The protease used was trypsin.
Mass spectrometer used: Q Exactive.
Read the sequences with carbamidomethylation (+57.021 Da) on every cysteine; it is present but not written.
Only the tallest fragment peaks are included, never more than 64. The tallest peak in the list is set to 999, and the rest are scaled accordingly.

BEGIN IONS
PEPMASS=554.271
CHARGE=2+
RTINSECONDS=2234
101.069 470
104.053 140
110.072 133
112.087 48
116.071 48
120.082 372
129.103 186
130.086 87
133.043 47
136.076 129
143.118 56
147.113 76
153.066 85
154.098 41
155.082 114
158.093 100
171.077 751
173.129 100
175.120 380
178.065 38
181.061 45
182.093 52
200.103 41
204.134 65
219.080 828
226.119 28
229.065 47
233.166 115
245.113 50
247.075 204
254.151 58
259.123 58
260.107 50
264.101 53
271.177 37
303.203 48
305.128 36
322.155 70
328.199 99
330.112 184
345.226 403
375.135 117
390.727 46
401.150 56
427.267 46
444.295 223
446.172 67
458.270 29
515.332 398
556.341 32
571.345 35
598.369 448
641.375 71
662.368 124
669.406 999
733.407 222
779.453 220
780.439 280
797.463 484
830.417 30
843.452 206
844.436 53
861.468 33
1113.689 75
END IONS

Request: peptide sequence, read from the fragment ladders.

Converting the precursor at m/z 554.271 (2+) to neutral mass gives 1106.527 Da.

y ions in order from the C-terminus, measured from water plus a proton (19.018):
y1 175.120: +156.102 = R
y3 345.226: +170.106 = a mass that would fit A + V, or G + L/I
y4 444.295: +99.069 = V
y5 515.332: +71.037 = A
y6 662.368: +147.036 = M(+15.99)
y7 733.407: +71.039 = A
y8 861.468: +128.061 = Q
Taking the last y ion from MH+ leaves 246.07 = a mass that would fit D + M

The b ladder begins at 1.007 (a proton) and is read from the N-terminus:
b2 247.075: +246.068 = a mass that would fit D + M
b3 375.135: +128.060 = Q
b4 446.172: +71.037 = A

Reading, N- to C-terminus: [gap 246.068]QAM(+15.99)AV[gap 170.106]R (unresolved stretches are given as masses).

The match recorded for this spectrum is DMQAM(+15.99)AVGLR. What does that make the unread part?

246.068: DM, 246.067 by calculation
170.106: GL, 170.106 by calculation
Total: 1106.521 Da calculated, 1106.527 Da from the precursor.

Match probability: 0.99
Fragment ions: 104.053 (imm(M)); 112.087 (imm(R-NH3)); 158.093 (y1-NH3); 175.120 (y1); 219.080 (a2); 229.065 (b2-H2O); 247.075 (b2); 271.177 (y2-NH3); 328.199 (y3-NH3); 345.226 (y3); 375.135 (b3); 427.267 (y4-NH3); 444.295 (y4); 446.172 (b4); 515.332 (y5); 598.369 (y6-CH4SO); 662.368 (y6); 669.406 (y7-CH4SO); 733.407 (y7); 797.463 (y8-CH4SO); 844.436 (y8-NH3); 861.468 (y8)